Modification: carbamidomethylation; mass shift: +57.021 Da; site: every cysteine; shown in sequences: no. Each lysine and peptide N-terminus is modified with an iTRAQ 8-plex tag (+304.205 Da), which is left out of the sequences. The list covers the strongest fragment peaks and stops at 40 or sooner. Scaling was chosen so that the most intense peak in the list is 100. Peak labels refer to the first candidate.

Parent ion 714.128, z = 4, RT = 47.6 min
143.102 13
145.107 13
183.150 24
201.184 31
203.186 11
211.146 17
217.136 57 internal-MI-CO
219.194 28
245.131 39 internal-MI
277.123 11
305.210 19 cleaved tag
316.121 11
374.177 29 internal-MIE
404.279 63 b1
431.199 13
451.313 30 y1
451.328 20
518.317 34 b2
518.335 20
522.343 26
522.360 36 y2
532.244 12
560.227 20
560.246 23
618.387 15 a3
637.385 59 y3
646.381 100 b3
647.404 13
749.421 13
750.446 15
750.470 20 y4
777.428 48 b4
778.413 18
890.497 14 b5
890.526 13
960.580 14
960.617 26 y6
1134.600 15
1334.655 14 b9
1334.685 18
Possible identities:
* VNQMIEDAEPFEGEPLLDAK - 0.99
Elemental formula: C112[13C]14H201N29[15N]2O41S
Theoretical neutral mass: 2852.4727 Da
Explained intensity: 59%
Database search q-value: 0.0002
Observed mass: 2852.483 Da

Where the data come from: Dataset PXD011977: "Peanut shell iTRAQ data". Organism: Arachis hypogaea. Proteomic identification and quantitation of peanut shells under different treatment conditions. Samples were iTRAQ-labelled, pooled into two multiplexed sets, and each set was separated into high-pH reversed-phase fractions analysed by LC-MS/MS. Recorded for this sample: run type: fraction series; material: shell; extract: high-pH reversed-phase peptide fraction; itraq channels: mixed treatment conditions. Protease for the digest: trypsin. Source instrument: TripleTOF 5600.